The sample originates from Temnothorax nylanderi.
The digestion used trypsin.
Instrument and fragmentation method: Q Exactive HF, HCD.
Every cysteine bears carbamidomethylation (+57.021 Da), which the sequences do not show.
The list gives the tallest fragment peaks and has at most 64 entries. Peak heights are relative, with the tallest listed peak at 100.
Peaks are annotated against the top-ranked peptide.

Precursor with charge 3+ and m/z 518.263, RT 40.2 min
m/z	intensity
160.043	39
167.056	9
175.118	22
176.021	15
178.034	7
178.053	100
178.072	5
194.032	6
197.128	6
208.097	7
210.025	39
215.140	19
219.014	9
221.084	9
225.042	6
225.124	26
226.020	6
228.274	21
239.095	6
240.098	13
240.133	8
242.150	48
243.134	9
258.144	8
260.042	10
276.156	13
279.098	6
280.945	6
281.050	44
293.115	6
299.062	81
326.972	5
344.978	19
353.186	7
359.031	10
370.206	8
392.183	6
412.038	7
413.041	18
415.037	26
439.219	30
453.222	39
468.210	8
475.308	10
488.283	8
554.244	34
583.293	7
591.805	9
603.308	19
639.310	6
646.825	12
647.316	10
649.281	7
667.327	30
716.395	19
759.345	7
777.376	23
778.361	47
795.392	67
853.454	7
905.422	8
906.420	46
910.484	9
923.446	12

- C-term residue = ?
  Arginine, i.e. R.

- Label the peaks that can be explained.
  m/z 175.118: y1
m/z 215.140: a2
m/z 225.124: b2-H2O
m/z 243.134: b2
m/z 353.186: b3-H2O
m/z 488.283: y4
m/z 583.293: y11-NH3++
m/z 591.805: y11++
m/z 603.308: y5
m/z 646.825: y12-H2O++
m/z 647.316: y12-NH3++
m/z 716.395: y6
m/z 853.454: y7
m/z 910.484: y8

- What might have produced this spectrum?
    LEQTGNGHIDEALR | high